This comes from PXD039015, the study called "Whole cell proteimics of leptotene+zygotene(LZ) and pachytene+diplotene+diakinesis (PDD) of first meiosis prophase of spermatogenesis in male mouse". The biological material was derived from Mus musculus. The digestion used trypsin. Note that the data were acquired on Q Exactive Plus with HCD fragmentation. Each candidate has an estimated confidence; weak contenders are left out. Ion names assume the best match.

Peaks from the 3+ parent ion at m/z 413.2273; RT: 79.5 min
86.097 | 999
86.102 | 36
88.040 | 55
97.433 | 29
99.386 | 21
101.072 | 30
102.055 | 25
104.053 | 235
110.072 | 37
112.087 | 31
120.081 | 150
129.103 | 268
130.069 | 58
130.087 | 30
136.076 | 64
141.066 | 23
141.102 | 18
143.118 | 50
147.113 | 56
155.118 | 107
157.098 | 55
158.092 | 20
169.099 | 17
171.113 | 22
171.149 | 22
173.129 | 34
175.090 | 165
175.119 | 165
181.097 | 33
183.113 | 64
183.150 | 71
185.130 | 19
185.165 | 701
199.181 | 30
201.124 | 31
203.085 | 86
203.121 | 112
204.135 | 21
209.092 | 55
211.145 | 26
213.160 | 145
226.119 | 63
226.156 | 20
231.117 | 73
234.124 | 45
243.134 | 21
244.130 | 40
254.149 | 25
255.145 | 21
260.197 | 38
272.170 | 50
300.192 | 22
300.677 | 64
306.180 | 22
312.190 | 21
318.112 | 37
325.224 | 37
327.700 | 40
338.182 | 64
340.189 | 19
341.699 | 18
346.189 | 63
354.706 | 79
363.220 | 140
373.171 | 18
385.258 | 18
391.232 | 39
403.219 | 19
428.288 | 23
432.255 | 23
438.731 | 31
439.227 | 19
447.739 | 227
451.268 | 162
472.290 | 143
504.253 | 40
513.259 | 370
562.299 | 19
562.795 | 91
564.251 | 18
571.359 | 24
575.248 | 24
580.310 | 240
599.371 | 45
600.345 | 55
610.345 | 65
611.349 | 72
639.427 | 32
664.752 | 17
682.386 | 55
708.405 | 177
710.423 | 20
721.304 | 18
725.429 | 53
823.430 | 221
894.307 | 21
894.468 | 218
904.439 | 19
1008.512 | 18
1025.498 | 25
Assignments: 175.119 is y1 +R | 338.182 is y2 +Y | 451.268 is y3 +L | 580.310 is y4 +E | 708.405 is y5 +K | 354.706 is y5 2+ | 823.430 is y6 +D | 894.468 is y7 +A | 447.739 is y7 2+ | 513.259 is y8 2+ +M | 562.795 is y9 2+ +V | 213.160 is b2 +LV | 158.092 is y1-NH3 | 562.299 is y4-H2O | 346.189 is y5-NH3 2+ | 403.219 is y6-H2O 2+ | 438.731 is y7-H2O 2+ | 439.227 is y7-NH3 2+ | 504.253 is y8-H2O 2+ | 185.165 is a2 | 175.090 is MA-CO internal | 203.085 is MA internal | 203.121 is VM-CO internal | 231.117 is VM internal | 243.134 is EL internal | 244.130 is DK internal | 318.112 is MAD internal | 373.171 is DKE internal | 86.097 is imm(L/I) | 88.040 is imm(D) | 102.055 is imm(E) | 104.053 is imm(M) | 112.087 is imm(R-NH3) | 136.076 is imm(Y)
Assignment: LVMADKELYR (prob. 99%)
Mods: none
Precursor mass error: +5.2 ppm
Explained intensity: 64%
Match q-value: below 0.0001
Protein match: Negative elongation factor B (Nelfb, Q8C4Y3)
Taxon: Mus musculus
Stretches of unproven order: none